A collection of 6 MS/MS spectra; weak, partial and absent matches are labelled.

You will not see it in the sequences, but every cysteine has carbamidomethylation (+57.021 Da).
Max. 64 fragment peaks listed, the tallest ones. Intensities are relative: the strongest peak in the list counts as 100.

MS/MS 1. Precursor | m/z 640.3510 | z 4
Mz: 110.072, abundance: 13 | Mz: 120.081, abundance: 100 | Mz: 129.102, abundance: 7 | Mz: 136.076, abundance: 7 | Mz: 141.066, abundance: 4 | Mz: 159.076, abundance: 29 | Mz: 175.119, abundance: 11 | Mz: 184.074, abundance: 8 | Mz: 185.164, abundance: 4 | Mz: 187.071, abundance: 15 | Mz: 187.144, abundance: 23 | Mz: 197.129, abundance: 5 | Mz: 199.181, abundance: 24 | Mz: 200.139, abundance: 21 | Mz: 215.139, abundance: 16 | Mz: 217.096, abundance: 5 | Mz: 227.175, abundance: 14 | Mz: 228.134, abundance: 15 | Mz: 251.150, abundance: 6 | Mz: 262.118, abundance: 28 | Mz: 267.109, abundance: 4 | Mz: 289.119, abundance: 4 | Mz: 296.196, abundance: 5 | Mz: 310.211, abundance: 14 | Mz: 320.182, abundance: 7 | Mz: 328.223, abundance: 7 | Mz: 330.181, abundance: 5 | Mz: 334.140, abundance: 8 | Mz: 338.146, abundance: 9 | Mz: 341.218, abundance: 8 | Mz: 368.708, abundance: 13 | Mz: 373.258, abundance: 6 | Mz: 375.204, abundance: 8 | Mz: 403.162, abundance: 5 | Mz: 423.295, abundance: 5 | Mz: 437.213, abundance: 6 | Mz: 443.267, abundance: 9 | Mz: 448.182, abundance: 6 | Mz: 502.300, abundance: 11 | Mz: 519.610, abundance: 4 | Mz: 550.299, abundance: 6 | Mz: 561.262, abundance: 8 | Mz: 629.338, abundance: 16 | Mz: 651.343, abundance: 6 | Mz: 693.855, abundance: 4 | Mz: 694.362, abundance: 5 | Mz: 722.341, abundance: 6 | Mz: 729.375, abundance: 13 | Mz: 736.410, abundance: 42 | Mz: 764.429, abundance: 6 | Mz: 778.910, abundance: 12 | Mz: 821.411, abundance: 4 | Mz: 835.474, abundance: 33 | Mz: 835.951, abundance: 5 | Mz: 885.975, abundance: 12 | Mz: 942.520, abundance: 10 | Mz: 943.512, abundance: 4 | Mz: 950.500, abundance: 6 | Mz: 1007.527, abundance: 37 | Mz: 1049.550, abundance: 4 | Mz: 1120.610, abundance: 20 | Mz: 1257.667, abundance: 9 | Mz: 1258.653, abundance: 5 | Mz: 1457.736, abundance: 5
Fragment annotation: y1 (175.119), y3 (373.258), y4 (502.300), y5(2+) (320.182), y6 (736.410), y6(2+) (368.708), y7 (835.474), y8 (950.500), y9 (1007.527), y10 (1120.610), y11 (1257.667), y11(2+) (629.338), y12(2+) (693.855), y13 (1457.736), y13(2+) (729.375), y14(2+) (778.910), y14(3+) (519.610), y16(2+) (885.975), y17(2+) (942.520), b2 (187.071), b3 (334.140), b4 (448.182), b5 (561.262), a2 (159.076), internal LT-28 (187.144), internal VP (197.129), internal LI-28 (199.181), internal NL-28 (200.139), internal LT (215.139), internal LI (227.175), internal NL (228.134), internal HL (251.150), internal FN (262.118), internal EH (267.109), internal ILT-18 (310.211), internal ILT (328.223), internal AEH (338.146), internal NLI (341.218), internal FNL (375.204), internal VAEH (437.213), imm H (110.072), imm F (120.081), y12(2+) M+1 (694.362)
Top hit: DAFNLILTIVAEHLGDVPHEVVR selected as M+1
How sure: confident, 99%

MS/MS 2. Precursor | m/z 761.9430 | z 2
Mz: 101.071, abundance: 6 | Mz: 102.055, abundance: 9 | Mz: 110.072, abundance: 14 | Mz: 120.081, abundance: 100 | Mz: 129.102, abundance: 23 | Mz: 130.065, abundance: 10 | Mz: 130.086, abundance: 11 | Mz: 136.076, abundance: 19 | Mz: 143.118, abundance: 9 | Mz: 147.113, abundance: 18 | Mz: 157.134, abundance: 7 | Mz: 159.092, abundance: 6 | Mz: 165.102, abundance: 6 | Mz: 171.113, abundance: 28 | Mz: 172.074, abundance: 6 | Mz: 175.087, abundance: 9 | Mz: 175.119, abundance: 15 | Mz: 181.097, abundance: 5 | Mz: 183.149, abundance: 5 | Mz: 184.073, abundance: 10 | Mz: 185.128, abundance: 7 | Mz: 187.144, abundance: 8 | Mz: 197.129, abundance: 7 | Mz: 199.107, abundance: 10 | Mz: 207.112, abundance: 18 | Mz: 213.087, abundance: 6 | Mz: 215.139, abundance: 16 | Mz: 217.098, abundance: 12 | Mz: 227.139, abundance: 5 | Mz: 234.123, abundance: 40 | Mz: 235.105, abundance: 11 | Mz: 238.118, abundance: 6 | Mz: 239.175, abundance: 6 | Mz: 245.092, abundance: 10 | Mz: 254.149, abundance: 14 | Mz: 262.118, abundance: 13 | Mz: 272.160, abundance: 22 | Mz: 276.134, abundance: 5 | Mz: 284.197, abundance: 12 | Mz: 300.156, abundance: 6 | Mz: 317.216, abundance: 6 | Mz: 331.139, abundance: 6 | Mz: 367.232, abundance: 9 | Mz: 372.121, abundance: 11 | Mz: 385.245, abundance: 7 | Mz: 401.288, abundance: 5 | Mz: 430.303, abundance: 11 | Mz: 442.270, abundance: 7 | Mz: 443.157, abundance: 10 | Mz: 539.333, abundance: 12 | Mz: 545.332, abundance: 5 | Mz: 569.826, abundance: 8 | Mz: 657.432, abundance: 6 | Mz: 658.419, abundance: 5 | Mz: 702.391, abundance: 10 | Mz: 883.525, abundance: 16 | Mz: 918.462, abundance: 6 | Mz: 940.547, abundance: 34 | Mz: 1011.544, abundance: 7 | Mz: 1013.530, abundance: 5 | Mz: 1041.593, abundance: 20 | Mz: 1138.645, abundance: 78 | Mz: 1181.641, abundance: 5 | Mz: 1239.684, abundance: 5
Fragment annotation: y1 (175.119), y3 (401.288), y5 (657.432), y7 (883.525), y7(2+) (442.270), y8 (940.547), y9 (1041.593), y10 (1138.645), y10(2+) (569.826), y11 (1239.684), b2 (171.113), b3 (284.197), b4 (385.245), b4-18 (367.232), a2 (143.118), internal GLT-18 (254.149), internal GLT (272.160), internal TPT (300.156), imm E (102.055)
Top hit: LGLTPTGPELE[+14.0157]LIR
How sure: likely, 80%
Other contenders: LGLTPTGPE[+14.0157]LELIR (unlikely, 5%)

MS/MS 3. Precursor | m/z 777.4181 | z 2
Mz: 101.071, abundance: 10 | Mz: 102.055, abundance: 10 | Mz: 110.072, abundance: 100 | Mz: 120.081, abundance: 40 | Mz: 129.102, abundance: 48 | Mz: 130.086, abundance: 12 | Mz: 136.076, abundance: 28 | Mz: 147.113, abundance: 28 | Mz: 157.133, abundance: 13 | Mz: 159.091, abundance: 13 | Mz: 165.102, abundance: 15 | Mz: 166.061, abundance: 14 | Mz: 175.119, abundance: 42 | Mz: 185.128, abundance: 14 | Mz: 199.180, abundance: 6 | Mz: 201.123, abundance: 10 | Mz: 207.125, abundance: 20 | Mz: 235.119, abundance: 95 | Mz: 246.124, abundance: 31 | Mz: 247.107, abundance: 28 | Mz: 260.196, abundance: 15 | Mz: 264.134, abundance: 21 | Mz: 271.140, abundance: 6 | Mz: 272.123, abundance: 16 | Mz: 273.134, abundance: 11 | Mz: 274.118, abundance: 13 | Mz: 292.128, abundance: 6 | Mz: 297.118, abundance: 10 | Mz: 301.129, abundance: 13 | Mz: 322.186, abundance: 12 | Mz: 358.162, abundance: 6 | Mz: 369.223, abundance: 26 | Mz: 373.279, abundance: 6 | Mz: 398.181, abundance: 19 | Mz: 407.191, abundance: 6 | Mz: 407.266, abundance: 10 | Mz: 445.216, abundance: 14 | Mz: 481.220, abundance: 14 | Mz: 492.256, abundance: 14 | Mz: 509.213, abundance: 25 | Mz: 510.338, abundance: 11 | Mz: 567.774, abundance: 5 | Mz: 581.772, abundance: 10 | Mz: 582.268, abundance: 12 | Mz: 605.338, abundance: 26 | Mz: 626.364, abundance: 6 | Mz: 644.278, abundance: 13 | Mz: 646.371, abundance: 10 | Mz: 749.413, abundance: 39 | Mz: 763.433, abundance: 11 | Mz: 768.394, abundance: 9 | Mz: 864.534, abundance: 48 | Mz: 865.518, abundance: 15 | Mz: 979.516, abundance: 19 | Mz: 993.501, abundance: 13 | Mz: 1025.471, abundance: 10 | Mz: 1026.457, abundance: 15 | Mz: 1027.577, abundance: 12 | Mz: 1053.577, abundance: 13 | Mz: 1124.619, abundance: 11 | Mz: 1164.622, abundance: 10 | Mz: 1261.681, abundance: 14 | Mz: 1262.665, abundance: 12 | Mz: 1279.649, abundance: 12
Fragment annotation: y1 (147.113), y2 (260.196), y3 (373.279), y4 (510.338), y8 (864.534), y9 (1027.577), y11 (1261.681), b2 (292.128), y1-18 (129.102), y1-17 (130.086), b2-18 (274.118), b4-17 (509.213), b9-18 (1025.471), b9-17 (1026.457), b10-18(2+) (581.772), b10-17(2+) (582.268), a1 (101.071), a2 (264.134), precursor-17(2+) (768.394), internal AHL (322.186), internal YPH (398.181), internal PSVAH (492.256), internal PSVAHL (605.338), imm H (110.072), imm Y (136.076)
Top hit: QYPHYPSVAHLLK selected as M+1
How sure: confident, 99%

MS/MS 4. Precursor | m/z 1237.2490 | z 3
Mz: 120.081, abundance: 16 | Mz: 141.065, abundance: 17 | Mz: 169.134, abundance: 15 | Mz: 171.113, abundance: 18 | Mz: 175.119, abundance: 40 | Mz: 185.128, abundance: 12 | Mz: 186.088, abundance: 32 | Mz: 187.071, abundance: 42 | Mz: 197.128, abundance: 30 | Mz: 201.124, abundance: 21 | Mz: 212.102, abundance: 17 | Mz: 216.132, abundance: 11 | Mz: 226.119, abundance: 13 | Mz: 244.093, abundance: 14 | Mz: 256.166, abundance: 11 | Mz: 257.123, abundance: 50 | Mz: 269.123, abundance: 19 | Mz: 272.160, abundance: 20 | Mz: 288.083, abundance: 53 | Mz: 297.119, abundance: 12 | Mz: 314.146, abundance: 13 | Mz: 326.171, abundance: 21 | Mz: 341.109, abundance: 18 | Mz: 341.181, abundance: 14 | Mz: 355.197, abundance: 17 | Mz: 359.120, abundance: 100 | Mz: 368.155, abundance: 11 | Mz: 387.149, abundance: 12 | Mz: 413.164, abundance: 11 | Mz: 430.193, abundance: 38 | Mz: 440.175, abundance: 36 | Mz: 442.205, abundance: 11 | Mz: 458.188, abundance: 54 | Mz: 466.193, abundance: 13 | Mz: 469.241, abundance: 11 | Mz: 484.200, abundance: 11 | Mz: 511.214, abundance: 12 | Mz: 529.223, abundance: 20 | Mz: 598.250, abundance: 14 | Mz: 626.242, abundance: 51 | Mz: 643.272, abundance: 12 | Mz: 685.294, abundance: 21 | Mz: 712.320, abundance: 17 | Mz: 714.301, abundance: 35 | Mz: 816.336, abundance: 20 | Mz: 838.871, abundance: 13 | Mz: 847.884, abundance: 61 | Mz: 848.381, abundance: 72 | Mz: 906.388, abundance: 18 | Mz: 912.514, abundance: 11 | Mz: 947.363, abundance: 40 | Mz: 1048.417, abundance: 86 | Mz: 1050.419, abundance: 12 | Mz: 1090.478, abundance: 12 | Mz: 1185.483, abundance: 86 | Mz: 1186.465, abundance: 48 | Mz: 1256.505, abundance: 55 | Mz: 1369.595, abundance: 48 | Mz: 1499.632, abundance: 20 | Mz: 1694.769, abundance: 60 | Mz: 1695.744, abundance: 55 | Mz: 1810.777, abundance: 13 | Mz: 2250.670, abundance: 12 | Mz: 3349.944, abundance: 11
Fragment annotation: y1 (175.119), y5 (685.294), y6 (816.336), y7 (947.363), y8 (1048.417), y9 (1185.483), y10 (1256.505), y11 (1369.595), y14 (1694.769), y14(2+) (847.884), y19(2+) (1090.478), b2 (187.071), b3 (244.093), b4 (359.120), b5 (458.188), b6 (529.223), b7 (643.272), b8 (714.301), y14-18(2+) (838.871), b4-18 (341.109), b5-18 (440.175), b6-18 (511.214), b7-17 (626.242), a5 (430.193), internal PV-28 (169.134), internal VA (171.113), internal LA (185.128), internal AN (186.088), internal PV (197.128), internal SL (201.124), internal LAA (256.166), internal QQ (257.123), internal SLA (272.160), internal DGD (288.083), internal NAQ (314.146), internal PVE (326.171), internal DGDV (387.149), internal NAQQ (442.205), y14(2+) M+1 (848.381)
Top hit: ADGDVANAQQGTSLSLAAIDDPVELAHTMMSMYER selected as M+2
How sure: probable, 95%

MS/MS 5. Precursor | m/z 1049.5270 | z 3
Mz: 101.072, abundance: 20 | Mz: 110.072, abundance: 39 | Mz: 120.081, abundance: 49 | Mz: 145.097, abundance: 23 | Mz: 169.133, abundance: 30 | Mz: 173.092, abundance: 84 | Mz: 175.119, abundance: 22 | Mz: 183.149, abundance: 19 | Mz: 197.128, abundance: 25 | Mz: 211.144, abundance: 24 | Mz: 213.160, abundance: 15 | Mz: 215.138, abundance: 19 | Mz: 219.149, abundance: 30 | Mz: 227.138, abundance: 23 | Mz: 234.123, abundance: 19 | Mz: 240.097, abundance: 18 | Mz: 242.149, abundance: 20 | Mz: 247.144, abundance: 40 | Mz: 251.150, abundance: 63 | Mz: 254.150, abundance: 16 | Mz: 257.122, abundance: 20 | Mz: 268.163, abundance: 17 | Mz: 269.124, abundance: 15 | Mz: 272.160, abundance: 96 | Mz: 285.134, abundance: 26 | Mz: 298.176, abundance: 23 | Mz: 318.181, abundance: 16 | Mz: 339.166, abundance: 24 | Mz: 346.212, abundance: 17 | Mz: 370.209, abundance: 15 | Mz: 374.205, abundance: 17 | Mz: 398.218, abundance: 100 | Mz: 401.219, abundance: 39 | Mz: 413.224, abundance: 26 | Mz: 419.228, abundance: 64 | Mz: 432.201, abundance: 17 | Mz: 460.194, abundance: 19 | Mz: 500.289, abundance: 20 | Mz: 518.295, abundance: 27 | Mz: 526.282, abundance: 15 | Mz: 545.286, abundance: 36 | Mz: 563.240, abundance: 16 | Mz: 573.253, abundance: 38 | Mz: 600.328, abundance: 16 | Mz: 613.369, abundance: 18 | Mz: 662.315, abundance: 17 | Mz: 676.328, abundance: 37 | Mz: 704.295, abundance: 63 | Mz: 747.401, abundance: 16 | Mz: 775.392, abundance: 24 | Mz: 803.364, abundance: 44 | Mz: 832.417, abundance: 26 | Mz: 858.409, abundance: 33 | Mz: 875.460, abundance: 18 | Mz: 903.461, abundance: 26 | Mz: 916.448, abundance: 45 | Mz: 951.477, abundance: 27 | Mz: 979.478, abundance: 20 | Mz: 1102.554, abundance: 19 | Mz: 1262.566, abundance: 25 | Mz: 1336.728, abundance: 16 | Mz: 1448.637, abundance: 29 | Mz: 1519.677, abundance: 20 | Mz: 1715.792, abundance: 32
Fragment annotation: y1 (175.119), y3 (413.224), y4 (573.253), y5 (704.295), y6 (803.364), y7 (916.448), y9 (1102.554), y10 (1262.566), y12 (1448.637), y13 (1519.677), y15 (1715.792), y15(2+) (858.409), b2 (173.092), b3 (272.160), b4 (419.228), b5 (518.295), b3-18 (254.150), b4-18 (401.219), b5-18 (500.289), b6-18 (613.369), a2 (145.097), internal PV-28 (169.133), internal PV (197.128), internal VL (213.160), internal LT (215.138), internal VF-28 (219.149), internal LQ (242.149), internal VF (247.144), internal QQ (257.122), internal PVA (268.163), internal AVF (318.181), internal VFV (346.212), internal LQQ (370.209), imm Q (101.072), imm H (110.072), imm F (120.081)
Top hit: TAVFVLTTLQQVEPVAGECSVLVMCHTR selected as M+1
How sure: possible, 45%
Other contenders: TAVFVLTTLQ[+0.9840]QVEPVAGECSVLVMCHTR (unlikely, 25%); TAVFVLTTLQQ[+0.9840]VEPVAGECSVLVMCHTR (unlikely, 25%)

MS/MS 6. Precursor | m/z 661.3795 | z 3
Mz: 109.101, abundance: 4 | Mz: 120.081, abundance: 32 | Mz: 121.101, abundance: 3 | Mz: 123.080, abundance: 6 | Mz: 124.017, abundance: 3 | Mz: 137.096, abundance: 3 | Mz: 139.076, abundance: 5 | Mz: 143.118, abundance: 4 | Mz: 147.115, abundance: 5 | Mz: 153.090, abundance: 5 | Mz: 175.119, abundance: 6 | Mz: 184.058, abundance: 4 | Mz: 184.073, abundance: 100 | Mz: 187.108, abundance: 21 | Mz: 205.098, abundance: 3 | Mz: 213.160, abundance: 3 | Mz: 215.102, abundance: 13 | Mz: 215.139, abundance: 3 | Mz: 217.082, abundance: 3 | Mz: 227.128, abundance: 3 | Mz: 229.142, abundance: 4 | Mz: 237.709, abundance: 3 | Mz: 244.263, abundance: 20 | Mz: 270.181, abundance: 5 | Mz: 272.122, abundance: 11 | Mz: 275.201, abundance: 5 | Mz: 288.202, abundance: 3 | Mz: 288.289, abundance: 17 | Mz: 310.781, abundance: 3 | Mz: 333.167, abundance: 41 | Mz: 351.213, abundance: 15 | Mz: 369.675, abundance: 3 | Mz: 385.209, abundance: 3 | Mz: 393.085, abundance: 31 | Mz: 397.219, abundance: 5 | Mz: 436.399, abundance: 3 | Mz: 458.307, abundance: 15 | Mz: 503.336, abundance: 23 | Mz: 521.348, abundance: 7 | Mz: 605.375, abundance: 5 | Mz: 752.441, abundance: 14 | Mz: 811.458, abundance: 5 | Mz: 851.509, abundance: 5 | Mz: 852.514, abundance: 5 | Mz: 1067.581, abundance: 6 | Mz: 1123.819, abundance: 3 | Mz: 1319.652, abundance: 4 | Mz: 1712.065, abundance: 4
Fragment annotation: y1 (175.119), y2 (288.202), y4 (458.307), y5 (605.375), y6 (752.441), y7 (851.509), y9 (1067.581), b2 (215.102), b3 (272.122), b4 (385.209), a2 (187.108), internal VGI (270.181), imm F (120.081), y7 M+1 (852.514)
Top hit: DVGIVLGFLSEVFFGIIR selected as M+1
How sure: confident, 99%

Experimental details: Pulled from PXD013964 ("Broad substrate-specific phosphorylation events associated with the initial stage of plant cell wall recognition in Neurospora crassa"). Source organism: Neurospora crassa. Enzyme: trypsin. The instrument in this experiment was Q Exactive.